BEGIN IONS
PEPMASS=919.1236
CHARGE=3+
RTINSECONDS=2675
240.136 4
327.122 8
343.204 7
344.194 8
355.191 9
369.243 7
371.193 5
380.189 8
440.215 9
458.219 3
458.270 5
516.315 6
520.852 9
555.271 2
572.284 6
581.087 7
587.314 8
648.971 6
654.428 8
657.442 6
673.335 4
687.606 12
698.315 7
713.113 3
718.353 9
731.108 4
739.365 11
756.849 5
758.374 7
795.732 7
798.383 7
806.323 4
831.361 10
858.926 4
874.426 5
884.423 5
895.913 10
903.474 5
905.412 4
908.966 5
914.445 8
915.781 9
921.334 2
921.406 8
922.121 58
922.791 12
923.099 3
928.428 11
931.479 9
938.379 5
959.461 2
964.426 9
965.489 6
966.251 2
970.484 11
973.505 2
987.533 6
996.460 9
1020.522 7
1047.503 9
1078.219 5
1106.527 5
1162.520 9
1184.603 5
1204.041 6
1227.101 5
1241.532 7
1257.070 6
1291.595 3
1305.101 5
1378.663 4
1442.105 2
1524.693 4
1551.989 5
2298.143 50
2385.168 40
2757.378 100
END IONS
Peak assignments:
2298.143  y21
2385.168  y22
970.484  y9-NH3
440.215  b5-H2O
344.194  y3-NH3
587.314  y5
343.204  y3-H2O
371.193  b4
874.426  y8
458.270  y4
240.136  int. APA
458.219  b5
555.271  b6
Top candidate: EAGLSPYPELSAPAHFTIESAEPSVR
Est. probability: 0.90
Chemical formula: C123H187N31O41
Precursor error: -0.4 ppm
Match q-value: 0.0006
Measured neutral mass: 2754.349 Da
Residues the ladder does not order: E1-L4, Y7-I18, E19-A21, P23-R26

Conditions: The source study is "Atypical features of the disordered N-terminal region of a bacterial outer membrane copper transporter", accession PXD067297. Species of origin: Caulobacter vibrioides NA1000. Sample conditions: strain: NA1000; medium: PYE. Protease used: trypsin. Measured on timsTOF Pro.